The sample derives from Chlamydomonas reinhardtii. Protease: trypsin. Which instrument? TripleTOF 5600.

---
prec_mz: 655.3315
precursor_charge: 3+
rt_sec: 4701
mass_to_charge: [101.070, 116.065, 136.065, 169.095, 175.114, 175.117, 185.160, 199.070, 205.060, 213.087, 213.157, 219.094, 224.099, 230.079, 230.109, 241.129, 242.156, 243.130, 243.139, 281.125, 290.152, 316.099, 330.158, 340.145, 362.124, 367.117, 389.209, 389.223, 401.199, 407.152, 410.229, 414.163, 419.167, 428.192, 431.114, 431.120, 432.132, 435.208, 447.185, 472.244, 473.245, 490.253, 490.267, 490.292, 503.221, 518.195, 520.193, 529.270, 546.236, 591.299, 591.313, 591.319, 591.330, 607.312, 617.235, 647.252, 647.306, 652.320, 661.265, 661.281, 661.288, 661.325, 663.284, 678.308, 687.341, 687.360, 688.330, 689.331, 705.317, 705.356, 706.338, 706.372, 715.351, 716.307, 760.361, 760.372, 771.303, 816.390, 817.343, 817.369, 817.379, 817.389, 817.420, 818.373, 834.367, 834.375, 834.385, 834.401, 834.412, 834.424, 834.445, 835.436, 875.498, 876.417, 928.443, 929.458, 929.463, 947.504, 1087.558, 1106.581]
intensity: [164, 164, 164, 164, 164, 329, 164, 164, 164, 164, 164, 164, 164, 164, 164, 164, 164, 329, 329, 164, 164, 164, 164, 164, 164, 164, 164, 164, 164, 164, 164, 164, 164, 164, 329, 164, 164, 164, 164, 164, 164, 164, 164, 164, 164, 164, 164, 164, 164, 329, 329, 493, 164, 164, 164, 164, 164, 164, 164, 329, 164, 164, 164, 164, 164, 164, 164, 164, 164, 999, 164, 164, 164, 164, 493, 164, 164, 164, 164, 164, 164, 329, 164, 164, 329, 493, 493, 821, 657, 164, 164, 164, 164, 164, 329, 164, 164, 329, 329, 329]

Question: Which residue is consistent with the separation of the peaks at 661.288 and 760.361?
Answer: The spacing comes out at 99.073. That corresponds to valine (V), residue mass 99.068.

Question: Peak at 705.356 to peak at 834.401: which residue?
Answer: The two peaks differ by 129.045; this matches glutamate (E), residue mass 129.043.

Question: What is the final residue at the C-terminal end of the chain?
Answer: Arginine [R].

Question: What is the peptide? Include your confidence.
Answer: {"VLEGM[Oxidation]DVVSALENTTVDR": "very strong"}

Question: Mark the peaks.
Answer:
y1: 175.117
b2: 213.157
y2: 290.152
y3: 389.209
y4-H2O: 472.244
y4-NH3: 473.245
y4: 490.267
y5: 591.313
b6: 661.288
y6-H2O: 687.341
y6-NH3: 688.330
y6: 705.356
b7: 760.361
y7-H2O: 816.390
y7-NH3: 817.369
y7: 834.401
y16++: 876.417
b9-H2O: 928.443
y8-H2O: 929.463
y10-H2O: 1087.558

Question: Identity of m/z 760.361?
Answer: The annotation at m/z 760.361 is b7, which stands for the first 7 residues (VLEGMDV), charge 1+.

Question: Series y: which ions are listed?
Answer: y1, y2, y3, y4, y5, y6, y7 and y16.